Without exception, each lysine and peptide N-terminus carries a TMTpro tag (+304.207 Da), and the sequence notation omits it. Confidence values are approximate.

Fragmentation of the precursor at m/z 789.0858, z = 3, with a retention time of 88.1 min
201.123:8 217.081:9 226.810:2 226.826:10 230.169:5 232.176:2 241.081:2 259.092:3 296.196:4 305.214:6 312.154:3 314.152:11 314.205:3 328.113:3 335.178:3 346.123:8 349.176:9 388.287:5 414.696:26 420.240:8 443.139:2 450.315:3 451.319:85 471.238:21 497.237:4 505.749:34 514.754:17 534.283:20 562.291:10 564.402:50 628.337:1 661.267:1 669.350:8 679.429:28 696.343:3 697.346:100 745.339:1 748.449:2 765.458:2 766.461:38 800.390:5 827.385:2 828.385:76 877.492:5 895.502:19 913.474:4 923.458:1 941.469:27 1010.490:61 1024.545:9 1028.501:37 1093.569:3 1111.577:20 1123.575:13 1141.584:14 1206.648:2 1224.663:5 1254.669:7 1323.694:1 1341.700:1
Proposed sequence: DNYMLSLLSEESDLK - high
Mods: only the fixed ones
Molecular formula: C91[13C]14H171N19[15N]4O35S
Monoisotopic mass: 2364.2380 Da
Matched intensity: 80%
Cleavages seen: 14 of 14
Stretches of unproven order: none
Peak identities: 697.346: b3 | 451.319: y1 | 828.385: b4 | 1010.490: b6-H2O | 564.402: y2 | 766.461: y4 | 1028.501: b6 | 679.429: y3 | 941.469: b5 | 534.283: b2 | 1111.577: y7 | 895.502: y5 | 1141.584: b7 | 1123.575: b7-H2O | 217.081: int SE | 1024.545: y6 | 669.350: a3 | 346.123: int SEE | 201.123: int LS | 420.240: b1 | 1254.669: b8 | 305.214: intact tag | 800.390: a4 | 1224.663: y8 | 877.492: y5-H2O | 296.196: int LSL-H2O | 913.474: a5 | 1093.569: y7-H2O | 259.092: int EE | 328.113: int SEE-H2O | 314.205: int LSL | 241.081: int EE-H2O | 748.449: y4-H2O | 1206.648: y8-H2O | 1323.694: b9-H2O | 923.458: b5-H2O | 1341.700: b9

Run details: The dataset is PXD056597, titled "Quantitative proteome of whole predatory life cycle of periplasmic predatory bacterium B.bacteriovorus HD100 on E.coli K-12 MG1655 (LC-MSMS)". The sample originates from Bdellovibrio bacteriovorus HD100. The sample: strain: HD100 and K-12 MG1655; material: cell pellet; genotype: wild type; medium: Ca/HEPES buffer. Digestion: trypsin. The instrument was Orbitrap Fusion Lumos.